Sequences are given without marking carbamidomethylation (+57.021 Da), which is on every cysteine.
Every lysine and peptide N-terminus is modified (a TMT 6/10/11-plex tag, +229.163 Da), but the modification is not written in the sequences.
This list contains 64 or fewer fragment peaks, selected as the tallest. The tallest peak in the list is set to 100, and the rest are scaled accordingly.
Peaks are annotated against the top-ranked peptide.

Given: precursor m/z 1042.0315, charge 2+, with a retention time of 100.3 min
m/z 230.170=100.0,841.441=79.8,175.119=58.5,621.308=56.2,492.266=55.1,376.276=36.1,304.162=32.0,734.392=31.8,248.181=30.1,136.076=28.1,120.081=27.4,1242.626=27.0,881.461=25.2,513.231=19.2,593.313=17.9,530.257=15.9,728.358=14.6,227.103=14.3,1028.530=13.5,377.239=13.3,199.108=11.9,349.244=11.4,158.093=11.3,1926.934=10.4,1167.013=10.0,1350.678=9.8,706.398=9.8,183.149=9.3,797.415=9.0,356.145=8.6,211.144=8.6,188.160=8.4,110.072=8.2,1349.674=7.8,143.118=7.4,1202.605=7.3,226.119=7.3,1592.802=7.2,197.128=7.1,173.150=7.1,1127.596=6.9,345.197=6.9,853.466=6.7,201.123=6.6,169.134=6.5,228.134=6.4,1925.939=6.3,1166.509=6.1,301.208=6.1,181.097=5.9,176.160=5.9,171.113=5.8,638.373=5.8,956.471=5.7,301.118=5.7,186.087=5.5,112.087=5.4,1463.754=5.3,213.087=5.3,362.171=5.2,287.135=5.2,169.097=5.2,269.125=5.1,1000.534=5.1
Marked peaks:
230.170: tag ion
841.441: y7
175.119: y1
621.308: b3
492.266: b2
304.162: y2
734.392: b4
120.081: imm F
1242.626: b8
881.461: b5
513.231: y4-NH3
593.313: a3
530.257: y4
728.358: y6
227.103: int(PE)
1028.530: b6
377.239: b1
199.108: int(PT)
349.244: a1
158.093: y1-NH3
1350.678: y11 isotope
706.398: a4
183.149: int(LP-CO)
356.145: int(PEE)
211.144: int(LP)
1349.674: y11
1202.605: y10
1127.596: b7
853.466: a5
181.097: int(PT-H2O)
171.113: int(PT-CO)
956.471: y8
112.087: imm R-NH3
362.171: int(FVD)
287.135: y2-NH3
1000.534: a6
Suggested sequence: FDEIFFVDLPTPEER
Confidence in the match: 99%
Modified residues: only the fixed ones
Elemental formula: C95[13C]4H144N19[15N]O29
Monoisotopic mass: 2082.0513 Da
Precursor mass error: -1.4 ppm
Share of listed intensity explained: 74%
Bond coverage: 12 of 14
Protein: Uncharacterized AAA domain-containing protein ycf46 (Synpcc7942_0417, Q31R70)
Species: Synechococcus elongatus
Measured neutral mass: 2082.048 Da

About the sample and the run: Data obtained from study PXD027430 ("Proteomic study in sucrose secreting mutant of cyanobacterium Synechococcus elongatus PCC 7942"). This one is from Synechococcus elongatus PCC 7942 = FACHB-805. Sample details: strain: PCC 7942. Digestion: trypsin. Instrument for these spectra: Q Exactive HF.